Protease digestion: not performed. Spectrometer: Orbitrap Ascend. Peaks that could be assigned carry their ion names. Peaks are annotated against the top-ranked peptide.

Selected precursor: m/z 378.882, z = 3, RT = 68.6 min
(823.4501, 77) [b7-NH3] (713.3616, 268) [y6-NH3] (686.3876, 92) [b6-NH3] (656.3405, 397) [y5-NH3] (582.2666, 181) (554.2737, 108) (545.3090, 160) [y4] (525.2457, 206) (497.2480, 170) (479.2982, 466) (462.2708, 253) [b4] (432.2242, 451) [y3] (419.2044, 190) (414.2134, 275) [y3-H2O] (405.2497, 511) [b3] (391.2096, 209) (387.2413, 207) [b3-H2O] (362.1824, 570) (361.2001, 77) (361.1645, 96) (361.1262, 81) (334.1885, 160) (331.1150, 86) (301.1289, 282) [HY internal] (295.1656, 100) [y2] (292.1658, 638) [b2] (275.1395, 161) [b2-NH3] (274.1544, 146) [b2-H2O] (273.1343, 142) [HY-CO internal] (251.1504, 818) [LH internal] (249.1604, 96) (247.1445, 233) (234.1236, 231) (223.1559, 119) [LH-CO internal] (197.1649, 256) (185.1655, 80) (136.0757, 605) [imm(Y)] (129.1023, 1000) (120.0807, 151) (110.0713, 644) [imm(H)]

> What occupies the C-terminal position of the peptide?
Leucine or isoleucine (L/I).

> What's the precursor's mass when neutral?
1133.624 Da, i.e. (m/z − 1.00728) × 3.

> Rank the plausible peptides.
  KYLGQLHYL | 99%

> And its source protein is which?
Tyrosine-protein phosphatase non-receptor type 23 (PTPN23, Q9H3S7), residues 70 to 78.

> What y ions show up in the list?
y2, y3 and y4.

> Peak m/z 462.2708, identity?
For m/z 462.2708, the assignment is b4: the first 4 residues (KYLG), charge 1+.

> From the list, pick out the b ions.
b2, b3 and b4.